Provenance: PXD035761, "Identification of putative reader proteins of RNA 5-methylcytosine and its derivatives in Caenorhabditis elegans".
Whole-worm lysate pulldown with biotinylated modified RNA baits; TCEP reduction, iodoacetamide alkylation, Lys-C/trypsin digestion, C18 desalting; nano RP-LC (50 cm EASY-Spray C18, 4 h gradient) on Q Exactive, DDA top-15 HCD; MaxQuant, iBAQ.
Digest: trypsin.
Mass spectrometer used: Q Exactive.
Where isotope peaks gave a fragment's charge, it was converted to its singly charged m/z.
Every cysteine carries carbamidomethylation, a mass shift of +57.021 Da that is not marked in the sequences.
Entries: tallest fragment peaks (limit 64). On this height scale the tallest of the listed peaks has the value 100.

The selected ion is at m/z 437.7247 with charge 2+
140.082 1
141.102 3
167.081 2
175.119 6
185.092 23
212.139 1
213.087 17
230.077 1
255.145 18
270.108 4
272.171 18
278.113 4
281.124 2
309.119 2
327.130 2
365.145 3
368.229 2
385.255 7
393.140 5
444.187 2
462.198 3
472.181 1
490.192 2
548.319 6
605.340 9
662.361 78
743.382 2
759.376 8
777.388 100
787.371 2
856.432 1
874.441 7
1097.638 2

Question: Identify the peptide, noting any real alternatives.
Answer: PDGGYIPR (99%)

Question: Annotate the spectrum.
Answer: 175.12: y1 | 272.17: y2 | 385.26: y3 | 548.32: y4 | 605.34: y5 | 662.36: y6 | 777.39: y7 | 213.09: b2 | 270.11: b3 | 327.13: b4 | 490.19: b5 | 255.15: y2-NH3 | 368.23: y3-NH3 | 759.38: y7-H2O | 309.12: b4-H2O | 472.18: b5-H2O | 185.09: a2 | 462.20: a5 | 874.44: prec | 230.08: int. DGG | 278.11: int. GGY | 393.14: int. DGGY

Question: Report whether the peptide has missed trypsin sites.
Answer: Missed sites: 0.

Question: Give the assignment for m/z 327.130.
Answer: The ion b4 gives the peak at m/z 327.130; it corresponds to the first 4 residues (PDGG), charge 1+.

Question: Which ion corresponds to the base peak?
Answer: The ion at m/z 777.388 is y7, corresponding to the last 7 residues (DGGYIPR), charge 1+.

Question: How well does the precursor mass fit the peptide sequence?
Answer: Compared with the calculated m/z (437.7245), the error amounts to +0.4 ppm.